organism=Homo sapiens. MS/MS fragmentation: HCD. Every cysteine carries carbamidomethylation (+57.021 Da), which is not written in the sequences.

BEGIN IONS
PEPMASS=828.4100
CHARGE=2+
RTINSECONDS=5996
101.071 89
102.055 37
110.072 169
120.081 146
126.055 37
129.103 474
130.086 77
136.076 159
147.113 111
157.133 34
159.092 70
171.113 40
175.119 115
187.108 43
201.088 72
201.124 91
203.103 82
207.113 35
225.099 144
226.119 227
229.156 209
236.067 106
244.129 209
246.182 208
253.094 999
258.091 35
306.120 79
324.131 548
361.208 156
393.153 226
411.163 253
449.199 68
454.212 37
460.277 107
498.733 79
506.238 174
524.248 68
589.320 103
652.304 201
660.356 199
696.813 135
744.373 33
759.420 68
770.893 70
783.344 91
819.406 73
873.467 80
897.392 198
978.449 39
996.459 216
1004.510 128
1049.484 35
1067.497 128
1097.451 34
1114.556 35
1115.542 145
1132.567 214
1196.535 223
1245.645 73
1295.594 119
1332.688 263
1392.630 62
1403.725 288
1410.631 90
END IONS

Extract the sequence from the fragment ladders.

Neutral mass 1654.805 Da (precursor m/z 828.4100, 2+).

With water plus a proton (19.018) as the starting point, the y ladder from the C-terminus reads:
y2 246.182: +227.164 = tentatively K + V, order unknown
y3 361.208: +115.026 = D
y4 460.277: +99.069 = V
y5 589.320: +129.043 = E
y6 660.356: +71.036 = A
y7 759.420: +99.064 = V
y8 873.467: +114.047 = N
y9 1004.510: +131.043 = M
y10 1132.567: +128.057 = Q
y11 1245.645: +113.078 = L/I
y12 1332.688: +87.043 = S
y13 1403.725: +71.037 = A
Last y ion to whole peptide (MH+): 252.09 = tentatively D + H, order unknown

b ions, from the N-terminus, starting at a proton (1.007):
b2 253.094: +252.087 = tentatively D + H, order unknown
b3 324.131: +71.037 = A
b4 411.163: +87.032 = S
b5 524.248: +113.085 = L/I
b6 652.304: +128.056 = Q
b7 783.344: +131.040 = M
b8 897.392: +114.048 = N
b9 996.459: +99.067 = V
b10 1067.497: +71.038 = A
b11 1196.535: +129.038 = E
b13 1410.631: +214.096 = tentatively D + V, order unknown
From the end of the b ladder to the whole peptide (MH+, less water): 227.17 = tentatively K + V, order unknown

Putting the steps together: [252.087 Da]ASLQMNVAEVD[227.164 Da]. This is not a full sequence. I and L are not distinguished.

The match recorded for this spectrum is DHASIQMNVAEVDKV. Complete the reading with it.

252.087 Da is DH, whose residues add up to 252.086.
227.164 Da is KV, whose residues add up to 227.163.
Its calculated mass is 1654.798 Da, and the precursor gives 1654.805.

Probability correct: 99%
Identified fragments:
- 101.071: Imm-Q
- 102.055: Imm-E
- 110.072: Imm-H
- 171.113: VA internal
- 201.088: AE internal
- 201.124: SI internal
- 225.099: a2+
- 229.156: y2-NH3+
- 244.129: DK internal
- 246.182: y2+
- 253.094: b2+
- 306.120: b3-H2O+
- 324.131: b3+
- 361.208: y3+
- 393.153: b4-H2O+
- 411.163: b4+
- 449.199: b8++
- 460.277: y4+
- 498.733: b9++
- 506.238: b5-H2O+
- 524.248: b5+
- 589.320: y5+
- 652.304: b6+
- 660.356: y6+
- 696.813: b13-H2O++
- 759.420: y7+
- 770.893: y14++
- 783.344: b7+
- 819.406: prec-H2O++
- 873.467: y8+
- 897.392: b8+
- 978.449: b9-H2O+
- 996.459: b9+
- 1004.510: y9+
- 1049.484: b10-H2O+
- 1067.497: b10+
- 1114.556: y10-H2O+
- 1115.542: y10-NH3+
- 1132.567: y10+
- 1196.535: b11+
- 1245.645: y11+
- 1332.688: y12+
- 1392.630: b13-H2O+
- 1403.725: y13+
- 1410.631: b13+